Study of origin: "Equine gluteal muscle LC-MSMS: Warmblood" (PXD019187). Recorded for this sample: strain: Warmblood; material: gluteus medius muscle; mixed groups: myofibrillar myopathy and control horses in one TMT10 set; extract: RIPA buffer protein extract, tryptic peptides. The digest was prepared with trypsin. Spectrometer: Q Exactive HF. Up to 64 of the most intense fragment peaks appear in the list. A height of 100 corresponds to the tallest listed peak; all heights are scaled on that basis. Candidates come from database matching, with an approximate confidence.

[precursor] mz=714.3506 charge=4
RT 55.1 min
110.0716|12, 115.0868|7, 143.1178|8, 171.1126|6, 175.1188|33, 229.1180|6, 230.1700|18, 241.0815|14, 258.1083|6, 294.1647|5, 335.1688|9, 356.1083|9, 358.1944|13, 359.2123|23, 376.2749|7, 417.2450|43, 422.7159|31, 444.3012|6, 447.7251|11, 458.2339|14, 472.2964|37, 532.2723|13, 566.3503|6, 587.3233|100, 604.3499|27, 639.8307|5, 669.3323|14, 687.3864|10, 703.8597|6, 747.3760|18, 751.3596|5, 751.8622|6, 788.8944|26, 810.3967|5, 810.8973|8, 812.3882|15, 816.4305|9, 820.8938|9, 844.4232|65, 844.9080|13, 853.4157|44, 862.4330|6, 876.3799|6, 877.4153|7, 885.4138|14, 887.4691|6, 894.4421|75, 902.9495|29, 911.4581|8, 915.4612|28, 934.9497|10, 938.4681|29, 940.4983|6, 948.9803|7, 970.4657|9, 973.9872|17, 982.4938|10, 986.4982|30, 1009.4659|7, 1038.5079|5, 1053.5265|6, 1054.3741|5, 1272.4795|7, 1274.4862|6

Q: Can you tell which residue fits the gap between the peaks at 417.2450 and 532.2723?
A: For a gap of 115.0273, the match is aspartate (D), with residue mass 115.0269.

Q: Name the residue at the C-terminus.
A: R (arginine).

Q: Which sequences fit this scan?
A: [+229.1629]-EIDQEAAVEM[+15.9949]SQLRDPQHDLER (0.99)

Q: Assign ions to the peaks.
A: 587.32 b3; 894.44 y7; 844.42 b5; 853.42 y14-CH4SO^2+; 417.25 y3; 472.30 b2; 175.12 y1; 986.50 b7; 938.47 y16-CH4SO^2+; 902.95 y15-CH4SO^2+; 915.46 b6; 788.89 y13-CH4SO^2+; 359.21 b1; 747.38 y12^2+; 230.17 intact tag; 669.33 y5; 885.41 y14^2+; 532.27 y4; 110.07 immonium H; 447.73 y7^2+; 934.95 y15^2+; 820.89 y13^2+; 816.43 a5; 970.47 y16^2+; 335.17 y5^2+; 143.12 int(AV-CO); 877.42 y7-NH3; 1009.47 y8; 229.12 int(ID); 444.30 a2; 703.86 y11^2+; 258.11 int(QE); 887.47 a6; 171.11 int(AV); 639.83 y10^2+

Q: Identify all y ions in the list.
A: y1, y3, y4, y5, y7, y8, y10, y11, y12, y13, y14, y15 and y16.

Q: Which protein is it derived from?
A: Cytochrome b-c1 complex subunit Rieske, mitochondrial (UQCRFS1, F6QGE9), residues 183 to 204; it is shared, with other genes numbering 1.